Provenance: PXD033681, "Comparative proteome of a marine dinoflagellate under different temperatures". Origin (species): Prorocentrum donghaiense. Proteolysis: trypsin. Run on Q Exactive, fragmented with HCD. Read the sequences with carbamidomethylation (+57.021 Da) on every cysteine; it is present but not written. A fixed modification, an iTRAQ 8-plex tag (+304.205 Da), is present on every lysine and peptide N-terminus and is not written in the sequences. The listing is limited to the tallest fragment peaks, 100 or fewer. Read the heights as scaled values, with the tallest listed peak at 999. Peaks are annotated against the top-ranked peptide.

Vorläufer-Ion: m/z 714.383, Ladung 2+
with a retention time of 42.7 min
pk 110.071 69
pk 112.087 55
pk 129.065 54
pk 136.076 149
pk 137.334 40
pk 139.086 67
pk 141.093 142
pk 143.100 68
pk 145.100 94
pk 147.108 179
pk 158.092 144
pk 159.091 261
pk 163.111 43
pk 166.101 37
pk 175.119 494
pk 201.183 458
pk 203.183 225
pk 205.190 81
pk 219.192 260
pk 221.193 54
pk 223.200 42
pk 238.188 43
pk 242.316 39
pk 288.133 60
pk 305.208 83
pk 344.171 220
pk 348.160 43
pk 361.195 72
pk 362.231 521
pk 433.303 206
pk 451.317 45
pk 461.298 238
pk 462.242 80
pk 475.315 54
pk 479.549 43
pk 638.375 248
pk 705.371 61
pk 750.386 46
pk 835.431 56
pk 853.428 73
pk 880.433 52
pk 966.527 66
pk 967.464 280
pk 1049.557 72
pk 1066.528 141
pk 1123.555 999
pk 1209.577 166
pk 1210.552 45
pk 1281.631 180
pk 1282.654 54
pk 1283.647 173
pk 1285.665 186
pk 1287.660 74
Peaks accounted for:
| m/z | ion |
|---|---|
| 112.09 | immonium R-NH3 |
| 158.09 | y1-NH3 |
| 159.09 | immonium W |
| 175.12 | y1 |
| 344.17 | y2-NH3 |
| 361.20 | y2 |
| 362.23 | b1 |
| 433.30 | a2 |
| 461.30 | b2 |
| 462.24 | y3 |
| 705.37 | prec-H2O²⁺ |
| 835.43 | b6-H2O |
| 853.43 | b6 |
| 880.43 | y7 |
| 966.53 | b7 |
| 967.46 | y8 |
| 1049.56 | b8-H2O |
| 1066.53 | y9 |
Putative peptide: GVSMSSLTWR - 0.99
Calculated mass: 1426.7545 Da; Matched intensity: 40%; Bond coverage: 7 of 9; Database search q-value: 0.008; Order taken from the database: M4-S6